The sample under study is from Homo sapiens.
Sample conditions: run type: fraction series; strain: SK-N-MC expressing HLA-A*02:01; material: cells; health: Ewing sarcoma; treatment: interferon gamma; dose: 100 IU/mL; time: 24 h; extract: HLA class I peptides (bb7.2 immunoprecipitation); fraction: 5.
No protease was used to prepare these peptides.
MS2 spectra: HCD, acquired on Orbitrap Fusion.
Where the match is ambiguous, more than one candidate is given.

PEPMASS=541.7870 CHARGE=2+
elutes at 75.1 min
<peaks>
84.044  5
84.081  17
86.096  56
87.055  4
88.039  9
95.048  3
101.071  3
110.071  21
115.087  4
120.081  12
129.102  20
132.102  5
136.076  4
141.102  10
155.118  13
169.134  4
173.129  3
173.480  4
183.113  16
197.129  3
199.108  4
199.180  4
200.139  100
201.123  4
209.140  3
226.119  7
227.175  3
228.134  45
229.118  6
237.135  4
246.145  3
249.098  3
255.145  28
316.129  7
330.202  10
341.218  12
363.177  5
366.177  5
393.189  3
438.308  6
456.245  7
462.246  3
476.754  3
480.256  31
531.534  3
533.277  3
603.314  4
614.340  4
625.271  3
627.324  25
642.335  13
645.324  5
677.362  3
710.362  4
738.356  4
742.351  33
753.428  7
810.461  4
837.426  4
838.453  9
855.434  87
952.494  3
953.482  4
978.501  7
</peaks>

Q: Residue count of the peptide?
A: Length: 9 residues.

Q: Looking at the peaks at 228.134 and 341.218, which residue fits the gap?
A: A residue mass of 113.084, that of leucine or isoleucine (L/I), matches the observed gap of 113.084.

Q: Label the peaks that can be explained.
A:
84.044  imm(Q-NH3)
86.096  imm(L/I)
87.055  a1
88.039  imm(D)
101.071  imm(Q)
110.071  imm(H)
120.081  imm(F)
199.180  internal-IL-CO
200.139  a2
201.123  internal-LD-CO
226.119  internal-PQ
227.175  internal-IL
228.134  b2
229.118  internal-LD
237.135  y2-H2O
255.145  y2
341.218  b3
363.177  internal-PQH
366.177  y3-NH3
456.245  b4
462.246  y4-H2O
480.256  y4
533.277  parent-NH3²⁺
603.314  b5
627.324  y5
742.351  y6
837.426  y7-H2O
855.434  y7

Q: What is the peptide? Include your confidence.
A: {"NILDFPQHV": "high"}

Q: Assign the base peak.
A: At m/z 200.139: a2, corresponding to the first 2 residues (NI), charge 1+, minus CO.